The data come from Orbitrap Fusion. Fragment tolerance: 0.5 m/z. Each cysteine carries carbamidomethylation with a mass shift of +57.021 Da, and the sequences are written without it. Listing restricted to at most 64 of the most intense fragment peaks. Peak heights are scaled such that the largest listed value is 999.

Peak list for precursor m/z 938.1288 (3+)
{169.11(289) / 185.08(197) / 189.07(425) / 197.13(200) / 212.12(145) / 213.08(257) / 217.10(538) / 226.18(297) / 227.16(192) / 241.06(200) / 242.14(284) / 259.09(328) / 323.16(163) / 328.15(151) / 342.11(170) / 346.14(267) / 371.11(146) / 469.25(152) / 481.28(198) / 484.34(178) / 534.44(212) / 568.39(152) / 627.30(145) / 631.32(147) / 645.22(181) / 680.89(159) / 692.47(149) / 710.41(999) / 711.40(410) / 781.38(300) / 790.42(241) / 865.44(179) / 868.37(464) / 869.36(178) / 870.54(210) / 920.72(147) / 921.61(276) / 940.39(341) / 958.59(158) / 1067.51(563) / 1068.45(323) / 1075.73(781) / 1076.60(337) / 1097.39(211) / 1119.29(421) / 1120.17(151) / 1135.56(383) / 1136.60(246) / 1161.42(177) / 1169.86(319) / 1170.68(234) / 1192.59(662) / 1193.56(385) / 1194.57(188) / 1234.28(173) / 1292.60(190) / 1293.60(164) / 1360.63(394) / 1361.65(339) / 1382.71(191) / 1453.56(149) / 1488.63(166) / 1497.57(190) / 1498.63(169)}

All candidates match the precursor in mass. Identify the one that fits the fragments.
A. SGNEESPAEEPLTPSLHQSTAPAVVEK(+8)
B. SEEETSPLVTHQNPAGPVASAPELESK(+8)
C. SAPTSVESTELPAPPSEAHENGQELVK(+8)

The answer is B, SEEETSPLVTHQNPAGPVASAPELESK(+8).

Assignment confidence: firm, 99%
Fragment ions: 189.07 -> a2, 217.10 -> b2, 242.14 -> y2, 328.15 -> b3-H2O, 346.14 -> b3, 371.11 -> y3, 484.34 -> y4, 568.39 -> y11++, 645.22 -> b6-H2O, 680.89 -> y14++, 710.41 -> y6, 711.40 -> y6 iso1, 781.38 -> y7, 868.37 -> y8, 869.36 -> y8 iso1, 870.54 -> y17++, 1075.73 -> y21++, 1119.29 -> y22++, 1135.56 -> y11, 1136.60 -> y11 iso1, 1169.86 -> y23++, 1192.59 -> y12, 1193.56 -> y12 iso1, 1234.28 -> y24++, 1360.63 -> y14, 1361.65 -> y14 iso1